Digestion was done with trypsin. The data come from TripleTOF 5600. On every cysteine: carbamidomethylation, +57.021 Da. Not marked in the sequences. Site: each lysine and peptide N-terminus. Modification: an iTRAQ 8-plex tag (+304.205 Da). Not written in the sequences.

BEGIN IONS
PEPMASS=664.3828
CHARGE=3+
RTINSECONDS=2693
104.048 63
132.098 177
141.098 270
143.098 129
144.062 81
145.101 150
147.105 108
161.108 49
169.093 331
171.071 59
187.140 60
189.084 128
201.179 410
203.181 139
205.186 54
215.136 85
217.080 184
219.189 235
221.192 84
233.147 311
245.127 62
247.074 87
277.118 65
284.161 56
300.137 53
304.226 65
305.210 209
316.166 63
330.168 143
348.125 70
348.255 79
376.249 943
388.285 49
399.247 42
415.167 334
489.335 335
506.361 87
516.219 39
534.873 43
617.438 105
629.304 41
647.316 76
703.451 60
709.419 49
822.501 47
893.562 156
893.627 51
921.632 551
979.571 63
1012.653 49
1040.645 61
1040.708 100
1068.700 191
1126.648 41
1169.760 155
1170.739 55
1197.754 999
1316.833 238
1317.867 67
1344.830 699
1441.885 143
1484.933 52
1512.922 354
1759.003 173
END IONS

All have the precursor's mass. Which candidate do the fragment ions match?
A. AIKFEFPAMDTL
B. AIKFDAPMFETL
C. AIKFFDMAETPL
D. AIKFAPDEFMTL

Choice A (AIKFEFPAMDTL).

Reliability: high
Ions assigned: y2-H2O+ at 215.136, y2+ at 233.147, int(FE) at 277.118, int(FPA) at 316.166, y3-H2O+ at 330.168, int(MDT) at 348.125, a1+ at 348.255, b1+ at 376.249, int(PAMD) at 415.167, b2+ at 489.335, int(PAMDT) at 516.219, y6-H2O+ at 629.304, y6+ at 647.316, int(KFE) at 709.419, a3+ at 893.627, b3+ at 921.632, a4+ at 1040.708, b4+ at 1068.700, a5+ at 1169.760, b5+ at 1197.754, a6+ at 1316.833, b6+ at 1344.830, b7+ at 1441.885, b8+ at 1512.922, b10+ at 1759.003